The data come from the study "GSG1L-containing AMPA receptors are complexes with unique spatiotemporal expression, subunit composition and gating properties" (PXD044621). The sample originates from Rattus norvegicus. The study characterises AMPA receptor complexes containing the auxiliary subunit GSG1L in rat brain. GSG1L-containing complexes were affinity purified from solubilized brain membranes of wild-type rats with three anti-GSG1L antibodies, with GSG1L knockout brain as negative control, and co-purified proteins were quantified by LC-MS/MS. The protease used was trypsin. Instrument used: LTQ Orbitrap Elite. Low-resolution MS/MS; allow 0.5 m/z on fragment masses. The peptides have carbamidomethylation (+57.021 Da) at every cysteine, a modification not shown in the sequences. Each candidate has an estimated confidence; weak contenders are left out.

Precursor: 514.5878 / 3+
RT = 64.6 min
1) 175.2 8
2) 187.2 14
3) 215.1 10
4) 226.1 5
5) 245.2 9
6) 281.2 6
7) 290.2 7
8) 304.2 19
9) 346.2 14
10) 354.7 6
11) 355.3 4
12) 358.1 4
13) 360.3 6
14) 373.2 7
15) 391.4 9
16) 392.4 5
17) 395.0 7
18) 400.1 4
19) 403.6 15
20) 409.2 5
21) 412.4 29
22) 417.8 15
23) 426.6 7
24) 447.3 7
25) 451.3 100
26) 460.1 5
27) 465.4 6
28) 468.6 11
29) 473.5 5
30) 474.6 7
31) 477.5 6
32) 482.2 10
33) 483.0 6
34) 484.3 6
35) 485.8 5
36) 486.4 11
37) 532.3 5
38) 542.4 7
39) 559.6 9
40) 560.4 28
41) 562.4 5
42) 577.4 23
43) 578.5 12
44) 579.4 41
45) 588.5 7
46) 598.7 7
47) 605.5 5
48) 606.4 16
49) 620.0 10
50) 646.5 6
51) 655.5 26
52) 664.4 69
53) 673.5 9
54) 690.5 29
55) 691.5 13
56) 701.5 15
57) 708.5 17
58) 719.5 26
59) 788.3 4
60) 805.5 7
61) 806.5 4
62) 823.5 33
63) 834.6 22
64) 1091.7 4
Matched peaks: 175.2 y1 | 304.2 y2 | 451.3 y3 | 579.4 y4 | 290.2 y4 2+ | 708.5 y5 | 823.5 y6 | 412.4 y6 2+ | 664.4 y10 2+ | 215.1 b2 | 606.4 b5 | 719.5 b6 | 360.3 b6 2+ | 834.6 b7 | 417.8 b7 2+ | 482.2 b8 2+ | 1091.7 b9 | 620.0 b10 2+ | 562.4 y4-NH3 | 690.5 y5-H2O | 655.5 y10-H2O 2+ | 588.5 b5-H2O | 701.5 b6-H2O | 187.2 a2 | 691.5 y5-H2O isotope
Putative IDs:
- TIIS(fo)YIDEQFER, probability 80%